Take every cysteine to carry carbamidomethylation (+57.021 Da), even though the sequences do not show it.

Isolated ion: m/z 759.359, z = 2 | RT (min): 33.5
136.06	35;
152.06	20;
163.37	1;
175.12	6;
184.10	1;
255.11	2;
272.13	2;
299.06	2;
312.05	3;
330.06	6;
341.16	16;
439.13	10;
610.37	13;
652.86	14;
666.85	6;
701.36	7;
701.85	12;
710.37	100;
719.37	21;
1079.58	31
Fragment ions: y1 (175.12) | y5 (610.37) | y10 (1079.58) | y12^2 (701.85) | b2 (272.13) | b3 (439.13) | y12-98^2 (652.86) | b2-17 (255.11) | b3-98 (341.16) | prec-98^2 (710.37)
Interpretation: DRS[Phospho]PAAETPPLQR (probable, 90%)
Bonds covered: 5 of 12
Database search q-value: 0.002
From protein: Epidermal growth factor receptor kinase substrate 8-like protein 1 (EPS8L1, Q8TE68)
Protein positions: 180-192
Taxon: Homo sapiens
Observed mass: 1516.703 Da
Residues the ladder does not order: P4-T8, P9-Q12

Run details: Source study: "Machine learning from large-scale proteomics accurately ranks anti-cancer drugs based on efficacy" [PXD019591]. Origin (species): Homo sapiens. Sample conditions: material: cancer cell line. The peptides come from proteins digested with trypsin. For these measurements the instrument was Q Exactive Plus.